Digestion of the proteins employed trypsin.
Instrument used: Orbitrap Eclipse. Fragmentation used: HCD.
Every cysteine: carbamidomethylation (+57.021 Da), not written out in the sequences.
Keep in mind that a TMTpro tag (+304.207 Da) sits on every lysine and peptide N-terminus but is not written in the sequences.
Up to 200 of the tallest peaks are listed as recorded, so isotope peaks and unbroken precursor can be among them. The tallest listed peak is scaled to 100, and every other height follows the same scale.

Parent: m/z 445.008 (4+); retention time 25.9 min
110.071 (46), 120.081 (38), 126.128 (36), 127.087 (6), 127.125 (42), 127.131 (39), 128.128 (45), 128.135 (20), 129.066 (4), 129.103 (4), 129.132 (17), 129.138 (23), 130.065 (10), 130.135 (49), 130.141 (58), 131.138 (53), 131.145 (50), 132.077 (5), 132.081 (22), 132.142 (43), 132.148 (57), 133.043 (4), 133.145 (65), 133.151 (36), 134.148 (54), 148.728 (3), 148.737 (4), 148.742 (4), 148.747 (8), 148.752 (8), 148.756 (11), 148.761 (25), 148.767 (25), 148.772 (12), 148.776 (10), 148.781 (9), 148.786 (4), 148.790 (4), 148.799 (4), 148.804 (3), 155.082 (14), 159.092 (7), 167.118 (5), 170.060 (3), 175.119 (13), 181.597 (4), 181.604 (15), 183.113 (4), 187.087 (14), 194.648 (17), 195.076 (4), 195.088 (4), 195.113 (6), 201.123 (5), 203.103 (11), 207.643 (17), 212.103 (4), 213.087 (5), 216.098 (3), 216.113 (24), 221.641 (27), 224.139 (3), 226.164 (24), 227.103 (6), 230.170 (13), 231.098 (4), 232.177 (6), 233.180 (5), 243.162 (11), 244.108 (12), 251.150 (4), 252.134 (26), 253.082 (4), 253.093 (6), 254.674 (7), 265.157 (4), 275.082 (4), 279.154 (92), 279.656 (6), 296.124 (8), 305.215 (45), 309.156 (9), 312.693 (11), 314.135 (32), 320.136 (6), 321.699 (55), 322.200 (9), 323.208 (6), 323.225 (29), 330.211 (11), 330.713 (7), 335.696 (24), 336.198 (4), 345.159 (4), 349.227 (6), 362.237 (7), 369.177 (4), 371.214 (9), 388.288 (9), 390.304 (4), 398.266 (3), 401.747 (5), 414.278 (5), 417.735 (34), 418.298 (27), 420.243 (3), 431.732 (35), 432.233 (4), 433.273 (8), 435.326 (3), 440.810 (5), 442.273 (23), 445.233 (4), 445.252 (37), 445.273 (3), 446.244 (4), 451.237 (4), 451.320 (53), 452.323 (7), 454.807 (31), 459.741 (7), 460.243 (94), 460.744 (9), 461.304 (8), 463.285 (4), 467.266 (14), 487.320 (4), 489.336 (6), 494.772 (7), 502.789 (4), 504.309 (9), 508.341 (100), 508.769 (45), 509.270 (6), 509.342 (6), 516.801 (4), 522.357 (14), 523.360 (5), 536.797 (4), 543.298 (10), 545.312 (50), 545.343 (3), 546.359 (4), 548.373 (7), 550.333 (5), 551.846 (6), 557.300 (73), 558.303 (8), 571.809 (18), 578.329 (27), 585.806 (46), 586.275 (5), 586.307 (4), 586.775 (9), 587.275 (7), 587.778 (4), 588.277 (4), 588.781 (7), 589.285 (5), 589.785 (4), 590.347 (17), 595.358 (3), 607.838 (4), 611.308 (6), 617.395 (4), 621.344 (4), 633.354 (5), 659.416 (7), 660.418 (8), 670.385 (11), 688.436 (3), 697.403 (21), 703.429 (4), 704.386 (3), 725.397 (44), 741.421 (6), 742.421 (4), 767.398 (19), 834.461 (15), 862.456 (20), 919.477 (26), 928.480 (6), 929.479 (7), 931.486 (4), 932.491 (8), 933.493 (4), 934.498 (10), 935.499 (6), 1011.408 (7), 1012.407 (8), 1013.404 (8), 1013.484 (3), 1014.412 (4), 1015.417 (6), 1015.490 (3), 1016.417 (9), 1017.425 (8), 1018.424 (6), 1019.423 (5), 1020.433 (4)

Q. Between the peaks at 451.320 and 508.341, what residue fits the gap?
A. A residue mass of 57.021, that of glycine (G), matches the observed gap of 57.021.

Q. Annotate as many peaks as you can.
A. 451.320: y1+; 226.164: y1++; 508.341: y2+; 254.674: y2++; 418.298: b1+; 578.329: b2+; 725.397: b3+; 862.456: b4+; 431.732: b4++; 919.477: b5+; 460.243: b5++; 508.769: b6++; 557.300: b7++; 585.806: b8++; 451.237: b5-H2O++; 390.304: a1+; 550.333: a2+; 697.403: a3+; 834.461: a4+; 252.134: internal GPP; 309.156: internal GPPG; 110.071: immonium H; 120.081: immonium F; 133.043: immonium C(cam); 305.215: intact tag; 126.128: reporter ion; 127.125: reporter ion; 127.131: reporter ion; 128.128: reporter ion; 128.135: reporter ion; 129.132: reporter ion; 129.138: reporter ion; 130.135: reporter ion; 130.141: reporter ion; 131.138: reporter ion; 131.145: reporter ion; 132.142: reporter ion; 132.148: reporter ion; 133.145: reporter ion; 133.151: reporter ion; 134.148: reporter ion; 432.233: b4++ M+1; 452.323: y1+ M+1; 460.744: b5++ M+1; 509.270: b6++ M+1; 509.342: y2+ M+1; 586.307: b8++ M+1

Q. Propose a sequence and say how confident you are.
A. LCFHGPPGVGK
Conf.: firm

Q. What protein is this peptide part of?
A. Lon protease homolog, mitochondrial (Lonp1, Q8CGK3), residues 508 to 518.